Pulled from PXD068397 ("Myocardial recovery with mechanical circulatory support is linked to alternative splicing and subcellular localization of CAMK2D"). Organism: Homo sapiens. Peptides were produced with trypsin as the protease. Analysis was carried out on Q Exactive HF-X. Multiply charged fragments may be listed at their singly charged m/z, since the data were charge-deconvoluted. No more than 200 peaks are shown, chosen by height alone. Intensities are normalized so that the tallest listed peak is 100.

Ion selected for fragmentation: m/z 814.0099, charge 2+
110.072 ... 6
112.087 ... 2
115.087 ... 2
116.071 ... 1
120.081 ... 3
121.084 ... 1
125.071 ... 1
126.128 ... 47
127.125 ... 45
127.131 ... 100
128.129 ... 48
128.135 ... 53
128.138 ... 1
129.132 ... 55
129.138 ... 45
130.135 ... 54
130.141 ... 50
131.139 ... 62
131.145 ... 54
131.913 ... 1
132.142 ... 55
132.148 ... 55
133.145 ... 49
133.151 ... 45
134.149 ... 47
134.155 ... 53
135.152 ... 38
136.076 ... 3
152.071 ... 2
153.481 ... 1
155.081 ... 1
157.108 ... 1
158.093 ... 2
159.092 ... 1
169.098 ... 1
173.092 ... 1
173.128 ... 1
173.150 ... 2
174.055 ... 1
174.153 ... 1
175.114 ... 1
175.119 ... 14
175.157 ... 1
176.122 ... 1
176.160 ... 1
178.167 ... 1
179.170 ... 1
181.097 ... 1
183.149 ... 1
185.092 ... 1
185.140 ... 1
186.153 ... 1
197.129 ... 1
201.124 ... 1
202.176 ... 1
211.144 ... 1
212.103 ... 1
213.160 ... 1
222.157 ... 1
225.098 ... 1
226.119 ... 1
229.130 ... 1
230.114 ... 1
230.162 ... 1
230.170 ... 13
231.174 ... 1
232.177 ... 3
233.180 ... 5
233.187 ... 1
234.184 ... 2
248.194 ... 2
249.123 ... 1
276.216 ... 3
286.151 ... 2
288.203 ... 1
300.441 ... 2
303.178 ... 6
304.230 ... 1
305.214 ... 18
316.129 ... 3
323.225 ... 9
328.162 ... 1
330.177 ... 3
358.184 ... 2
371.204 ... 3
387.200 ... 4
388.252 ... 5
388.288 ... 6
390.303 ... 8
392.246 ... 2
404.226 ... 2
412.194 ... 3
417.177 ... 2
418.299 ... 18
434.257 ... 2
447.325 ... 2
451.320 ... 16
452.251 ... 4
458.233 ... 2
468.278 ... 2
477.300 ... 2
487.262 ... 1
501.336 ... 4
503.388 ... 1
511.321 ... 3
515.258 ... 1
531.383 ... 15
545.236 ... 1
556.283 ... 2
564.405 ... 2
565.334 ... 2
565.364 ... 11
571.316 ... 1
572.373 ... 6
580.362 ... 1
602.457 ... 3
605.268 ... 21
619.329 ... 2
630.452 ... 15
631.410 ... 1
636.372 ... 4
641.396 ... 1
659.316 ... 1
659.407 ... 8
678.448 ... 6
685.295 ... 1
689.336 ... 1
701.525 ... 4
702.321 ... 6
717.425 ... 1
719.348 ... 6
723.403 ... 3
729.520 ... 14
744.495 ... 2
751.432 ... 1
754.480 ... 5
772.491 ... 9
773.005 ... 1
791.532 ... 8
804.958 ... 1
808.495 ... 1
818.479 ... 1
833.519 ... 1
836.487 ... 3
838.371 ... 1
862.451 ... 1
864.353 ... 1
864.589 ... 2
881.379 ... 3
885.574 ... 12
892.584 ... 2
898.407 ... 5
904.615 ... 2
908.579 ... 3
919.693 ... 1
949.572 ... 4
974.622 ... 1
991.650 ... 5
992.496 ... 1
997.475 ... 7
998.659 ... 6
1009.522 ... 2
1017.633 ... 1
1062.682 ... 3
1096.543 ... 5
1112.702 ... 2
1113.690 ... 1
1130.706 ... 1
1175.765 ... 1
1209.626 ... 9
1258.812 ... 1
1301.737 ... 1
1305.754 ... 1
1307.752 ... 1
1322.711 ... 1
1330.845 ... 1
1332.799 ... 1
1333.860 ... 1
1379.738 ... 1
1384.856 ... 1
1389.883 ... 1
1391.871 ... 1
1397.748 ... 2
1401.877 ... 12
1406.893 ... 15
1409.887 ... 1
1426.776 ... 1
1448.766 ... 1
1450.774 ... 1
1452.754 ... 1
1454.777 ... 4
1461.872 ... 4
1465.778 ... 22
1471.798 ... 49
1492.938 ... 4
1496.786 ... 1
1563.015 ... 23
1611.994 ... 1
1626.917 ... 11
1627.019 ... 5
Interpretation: [TMTpro]-M[Oxidation]LASILINK[TMTpro] (0.90)
Mods: a TMTpro tag on the N-terminus, oxidation on M1 and a TMTpro tag on K9; Monoisotopic mass: 1626.0035 Da; Matched intensity: 69%; Bonds covered: 8 of 8; Order not fixed by the main ion series: none
Peak annotations: 126.128 = reporter ion, 127.125 = reporter ion, 127.131 = reporter ion, 128.129 = reporter ion, 128.135 = reporter ion, 128.138 = reporter ion, 129.132 = reporter ion, 129.138 = reporter ion, 130.135 = reporter ion, 130.141 = reporter ion, 131.139 = reporter ion, 131.145 = reporter ion, 132.142 = reporter ion, 132.148 = reporter ion, 133.145 = reporter ion, 133.151 = reporter ion, 134.149 = reporter ion, 134.155 = reporter ion, 135.152 = reporter ion, 305.214 = intact tag, 451.320 = y1, 452.251 = b1, 501.336 = b2-CH4SO, 565.334 = b2, 565.364 = y2, 572.373 = b3-CH4SO, 636.372 = b3, 659.407 = b4-CH4SO, 678.448 = y3, 723.403 = b4, 772.491 = b5-CH4SO, 791.532 = y4, 808.495 = a5, 818.479 = b5-H2O, 836.487 = b5, 885.574 = b6-CH4SO, 904.615 = y5, 949.572 = b6, 974.622 = y6-NH3, 991.650 = y6, 998.659 = b7-CH4SO, 1062.682 = y7, 1112.702 = b8-CH4SO, 1175.765 = y8, 1627.019 = p